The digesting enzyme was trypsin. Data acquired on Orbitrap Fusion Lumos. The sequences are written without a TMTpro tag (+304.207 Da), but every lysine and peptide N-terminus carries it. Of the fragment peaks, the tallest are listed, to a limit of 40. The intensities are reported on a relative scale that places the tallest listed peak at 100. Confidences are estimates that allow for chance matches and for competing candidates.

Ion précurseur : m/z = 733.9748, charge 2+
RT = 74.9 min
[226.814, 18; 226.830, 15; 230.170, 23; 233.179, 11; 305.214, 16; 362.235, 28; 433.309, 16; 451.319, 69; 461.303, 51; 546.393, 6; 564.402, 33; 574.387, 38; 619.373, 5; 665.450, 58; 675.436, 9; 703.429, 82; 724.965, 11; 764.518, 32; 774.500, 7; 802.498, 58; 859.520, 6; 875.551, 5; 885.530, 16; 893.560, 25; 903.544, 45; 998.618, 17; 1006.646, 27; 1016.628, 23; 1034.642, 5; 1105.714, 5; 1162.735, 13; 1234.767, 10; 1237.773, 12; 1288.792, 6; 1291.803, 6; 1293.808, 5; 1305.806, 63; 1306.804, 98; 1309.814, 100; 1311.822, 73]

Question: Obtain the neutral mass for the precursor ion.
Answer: First m/z − 1.00728, then × 2: 1465.935 Da.

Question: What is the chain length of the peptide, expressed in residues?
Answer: Residue count: 8.

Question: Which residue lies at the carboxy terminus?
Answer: It is lysine (K).

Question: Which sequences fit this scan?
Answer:
1) GVLEVTLK: confident, 99%

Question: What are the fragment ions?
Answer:
- 305.214: tag ion
- 362.235: b1
- 433.309: a2
- 451.319: y1
- 461.303: b2
- 546.393: a3
- 564.402: y2
- 574.387: b3
- 665.450: y3
- 675.436: a4
- 703.429: b4
- 724.965: prec-H2O 2+
- 764.518: y4
- 774.500: a5
- 802.498: b5
- 875.551: y5-H2O
- 885.530: b6-H2O
- 893.560: y5
- 903.544: b6
- 998.618: b7-H2O
- 1006.646: y6
- 1016.628: b7
- 1105.714: y7